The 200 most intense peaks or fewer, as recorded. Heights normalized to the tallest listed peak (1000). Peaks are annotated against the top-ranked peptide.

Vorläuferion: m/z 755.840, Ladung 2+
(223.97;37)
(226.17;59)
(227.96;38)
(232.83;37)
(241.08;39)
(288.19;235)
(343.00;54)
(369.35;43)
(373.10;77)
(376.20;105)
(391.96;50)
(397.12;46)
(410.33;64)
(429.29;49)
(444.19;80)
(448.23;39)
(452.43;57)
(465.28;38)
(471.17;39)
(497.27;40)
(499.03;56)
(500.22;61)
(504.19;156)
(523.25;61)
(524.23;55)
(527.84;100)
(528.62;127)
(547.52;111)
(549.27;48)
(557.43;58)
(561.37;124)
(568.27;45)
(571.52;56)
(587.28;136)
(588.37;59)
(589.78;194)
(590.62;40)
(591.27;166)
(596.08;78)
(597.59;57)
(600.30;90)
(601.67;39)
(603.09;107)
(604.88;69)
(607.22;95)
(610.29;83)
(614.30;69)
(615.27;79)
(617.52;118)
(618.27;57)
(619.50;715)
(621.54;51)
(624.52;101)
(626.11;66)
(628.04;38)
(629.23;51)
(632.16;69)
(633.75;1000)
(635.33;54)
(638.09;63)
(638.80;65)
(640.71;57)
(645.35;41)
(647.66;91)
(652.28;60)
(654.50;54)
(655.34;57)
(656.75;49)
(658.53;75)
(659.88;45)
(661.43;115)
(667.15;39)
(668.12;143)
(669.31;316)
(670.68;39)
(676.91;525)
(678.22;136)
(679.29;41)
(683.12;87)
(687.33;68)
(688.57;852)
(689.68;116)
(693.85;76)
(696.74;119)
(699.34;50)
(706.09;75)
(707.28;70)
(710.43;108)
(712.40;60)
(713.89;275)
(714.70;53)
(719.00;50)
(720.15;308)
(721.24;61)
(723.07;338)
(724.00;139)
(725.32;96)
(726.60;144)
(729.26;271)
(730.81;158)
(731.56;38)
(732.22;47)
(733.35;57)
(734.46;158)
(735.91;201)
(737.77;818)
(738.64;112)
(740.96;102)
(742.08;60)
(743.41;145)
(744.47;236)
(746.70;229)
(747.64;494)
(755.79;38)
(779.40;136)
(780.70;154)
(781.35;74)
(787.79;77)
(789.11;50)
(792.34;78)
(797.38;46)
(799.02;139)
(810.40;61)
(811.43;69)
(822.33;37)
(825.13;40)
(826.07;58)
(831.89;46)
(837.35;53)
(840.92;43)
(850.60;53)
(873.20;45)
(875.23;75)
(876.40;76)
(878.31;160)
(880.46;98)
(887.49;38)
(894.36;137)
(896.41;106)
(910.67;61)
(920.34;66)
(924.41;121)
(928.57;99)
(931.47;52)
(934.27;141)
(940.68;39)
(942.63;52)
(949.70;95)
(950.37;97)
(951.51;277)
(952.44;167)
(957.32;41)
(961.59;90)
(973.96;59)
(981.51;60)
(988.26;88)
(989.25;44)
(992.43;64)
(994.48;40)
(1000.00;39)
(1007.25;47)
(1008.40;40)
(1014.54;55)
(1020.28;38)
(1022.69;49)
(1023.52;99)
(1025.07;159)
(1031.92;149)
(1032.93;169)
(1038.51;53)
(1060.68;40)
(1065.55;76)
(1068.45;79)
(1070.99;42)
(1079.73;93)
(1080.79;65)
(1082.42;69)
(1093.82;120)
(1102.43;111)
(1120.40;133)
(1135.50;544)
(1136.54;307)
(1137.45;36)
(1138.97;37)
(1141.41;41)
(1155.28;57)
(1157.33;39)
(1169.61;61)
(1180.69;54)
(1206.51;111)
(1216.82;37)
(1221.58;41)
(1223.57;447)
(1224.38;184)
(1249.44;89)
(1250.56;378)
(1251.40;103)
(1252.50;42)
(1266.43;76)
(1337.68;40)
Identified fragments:
1135.50 → y9
747.64 → p-NH3 2+
1250.56 → y10
1136.54 → y9 isotope
746.70 → p-H2O 2+
878.31 → b7
504.19 → y4
743.41 → y6-H2O
587.28 → b5
1120.40 → b9
924.41 → y7
1102.43 → b9-H2O
376.20 → b3
1251.40 → y10 isotope
1249.44 → b10
588.37 → b5 isotope
1038.51 → y8
Proposed peptide: M[Oxidation]IDPNYQELEDK [very high]
Formula: C64H99N15O25S
Theoretical neutral mass: 1509.6657 Da
Matched intensity: 15%
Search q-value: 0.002
From protein: Pirin-like protein (KP509_05G030000, A0A8T2UPZ2)
Location: 204-215
Order not shown by the fragments: M1-I2, Y6-Q7, D11-K12

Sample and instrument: The sample analysed here came from Ceratopteris richardii. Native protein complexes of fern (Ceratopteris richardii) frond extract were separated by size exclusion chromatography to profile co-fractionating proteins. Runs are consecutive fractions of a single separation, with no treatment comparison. The sample: run type: fraction series; material: frond extract; extract: native extract, size exclusion chromatography. Digestion: trypsin. Which instrument? Orbitrap Fusion. Low-resolution MS/MS; allow 0.5 m/z on fragment masses.